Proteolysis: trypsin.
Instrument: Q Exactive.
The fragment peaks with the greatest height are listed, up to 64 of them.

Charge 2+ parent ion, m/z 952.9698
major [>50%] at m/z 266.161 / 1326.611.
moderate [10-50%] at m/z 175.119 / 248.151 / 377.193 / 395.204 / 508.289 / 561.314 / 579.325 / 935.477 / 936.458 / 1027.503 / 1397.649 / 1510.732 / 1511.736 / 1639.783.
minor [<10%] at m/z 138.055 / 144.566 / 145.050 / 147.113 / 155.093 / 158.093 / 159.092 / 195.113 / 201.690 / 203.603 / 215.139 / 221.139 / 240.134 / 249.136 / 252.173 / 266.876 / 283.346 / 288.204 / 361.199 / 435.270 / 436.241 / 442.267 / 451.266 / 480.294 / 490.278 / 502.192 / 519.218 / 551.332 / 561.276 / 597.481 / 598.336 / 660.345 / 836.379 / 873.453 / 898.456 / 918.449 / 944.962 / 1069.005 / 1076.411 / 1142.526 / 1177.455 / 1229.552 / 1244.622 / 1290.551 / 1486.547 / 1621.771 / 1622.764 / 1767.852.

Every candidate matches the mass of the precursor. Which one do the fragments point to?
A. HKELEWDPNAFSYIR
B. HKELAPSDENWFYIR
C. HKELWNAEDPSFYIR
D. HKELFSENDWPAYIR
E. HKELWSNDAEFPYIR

B. b and y ion matches: 10 for A, 16 for B, 11 for C, 10 for D and 10 for E.

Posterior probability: 0.99
Annotated peaks: y1 (175.12), y2 (288.20), y3 (451.27), y4 (598.34), y6 (898.46), y7 (1027.50), y8 (1142.53), y9 (1229.55), y10 (1326.61), y11 (1397.65), y12 (1510.73), y13 (1639.78), b2 (266.16), b3 (395.20), b4 (508.29), b5 (579.33), y1-NH3 (158.09), y13-H2O (1621.77), b2-H2O (248.15), b2-NH3 (249.14), b3-H2O (377.19), b4-H2O (490.28), b5-H2O (561.31), a4 (480.29), a5 (551.33), internal KELA (442.27), immonium W (159.09), y12 iso1 (1511.74), y13-H2O iso1 (1622.76)